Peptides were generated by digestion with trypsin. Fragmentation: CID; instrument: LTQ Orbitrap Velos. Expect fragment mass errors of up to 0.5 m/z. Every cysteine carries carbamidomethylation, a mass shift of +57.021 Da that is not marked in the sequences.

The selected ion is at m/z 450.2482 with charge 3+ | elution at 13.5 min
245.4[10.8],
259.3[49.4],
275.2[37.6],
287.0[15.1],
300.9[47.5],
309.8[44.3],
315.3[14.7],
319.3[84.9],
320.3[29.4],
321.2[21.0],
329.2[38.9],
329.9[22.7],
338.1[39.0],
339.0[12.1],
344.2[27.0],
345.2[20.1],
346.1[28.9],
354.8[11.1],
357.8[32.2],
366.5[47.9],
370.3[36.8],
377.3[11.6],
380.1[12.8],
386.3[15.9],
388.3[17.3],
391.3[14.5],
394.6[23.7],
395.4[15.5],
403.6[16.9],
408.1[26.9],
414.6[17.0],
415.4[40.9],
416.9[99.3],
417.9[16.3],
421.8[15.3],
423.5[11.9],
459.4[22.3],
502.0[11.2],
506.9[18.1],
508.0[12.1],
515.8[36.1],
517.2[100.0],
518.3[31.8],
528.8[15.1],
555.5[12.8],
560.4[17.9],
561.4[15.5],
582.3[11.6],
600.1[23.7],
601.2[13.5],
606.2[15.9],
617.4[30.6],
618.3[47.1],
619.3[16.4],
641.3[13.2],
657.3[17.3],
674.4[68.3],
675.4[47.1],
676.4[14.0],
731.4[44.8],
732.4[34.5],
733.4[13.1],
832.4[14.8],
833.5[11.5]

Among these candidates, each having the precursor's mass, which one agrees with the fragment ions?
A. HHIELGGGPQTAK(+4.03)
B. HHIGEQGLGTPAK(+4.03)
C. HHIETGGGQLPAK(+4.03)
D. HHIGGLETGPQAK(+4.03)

Answer C: HHIETGGGQLPAK(+4.03).

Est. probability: 0.99
Peak annotations:
- b4, 517.2
- y9(2+), 416.9
- y3, 319.3
- y7, 674.4
- b4(2+), 259.3
- y8(2+) or b7(2+), 366.5
- b5, 618.3
- y8, 731.4
- b6(2+) or y7(2+), 338.1
- b2, 275.2
- b10(2+), 515.8
- b4 iso1, 518.3
- y6, 617.4
- b12(2+), 600.1
- b9(2+), 459.4
- b10-H2O(2+), 506.9
- y5, 560.4
- b3, 388.3
- b5 iso1, 619.3
- b8-H2O(2+), 386.3
- y9, 832.4
- b11-H2O(2+), 555.5